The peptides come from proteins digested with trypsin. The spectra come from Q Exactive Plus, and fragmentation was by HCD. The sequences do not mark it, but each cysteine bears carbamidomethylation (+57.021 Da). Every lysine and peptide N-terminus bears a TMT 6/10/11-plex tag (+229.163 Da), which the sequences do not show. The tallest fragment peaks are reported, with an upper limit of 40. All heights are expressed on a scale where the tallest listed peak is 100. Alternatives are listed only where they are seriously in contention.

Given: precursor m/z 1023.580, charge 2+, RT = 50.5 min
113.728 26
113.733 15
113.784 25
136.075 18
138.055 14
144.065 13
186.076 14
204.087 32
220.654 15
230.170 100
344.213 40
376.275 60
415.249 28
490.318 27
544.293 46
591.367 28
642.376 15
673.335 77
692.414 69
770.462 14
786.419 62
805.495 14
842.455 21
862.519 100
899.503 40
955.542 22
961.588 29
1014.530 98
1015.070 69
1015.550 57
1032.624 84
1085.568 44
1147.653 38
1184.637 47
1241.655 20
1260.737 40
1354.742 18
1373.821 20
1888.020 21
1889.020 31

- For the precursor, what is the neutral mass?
  2045.145 Da, calculated as (m/z − 1.00728) × 2.

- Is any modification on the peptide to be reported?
  No modification to report.

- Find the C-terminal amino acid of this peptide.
  Lysine (K).

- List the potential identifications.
  NAEEILDAVGITTNK
Match confidence: 99%

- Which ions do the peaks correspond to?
  230.170 whole tag, 344.213 b1, 376.275 y1, 415.249 b2, 490.318 y2, 544.293 b3, 591.367 y3, 673.335 b4, 692.414 y4, 786.419 b5, 805.495 y5, 862.519 y6, 899.503 b6, 961.588 y7, 1014.530 b7, 1015.070 parent-NH3^2, 1032.624 y8, 1085.568 b8, 1147.653 y9, 1184.637 b9, 1241.655 b10, 1260.737 y10, 1354.742 b11, 1373.821 y11

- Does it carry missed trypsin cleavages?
  Zero missed sites.

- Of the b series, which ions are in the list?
  b1, b2, b3, b4, b5, b6, b7, b8, b9, b10 and b11.

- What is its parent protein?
  Serine hydroxymethyltransferase (glyA, A0ABX6NLR3), residues 332 to 346.

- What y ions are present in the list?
  y1, y2, y3, y4, y5, y6, y7, y8, y9, y10 and y11.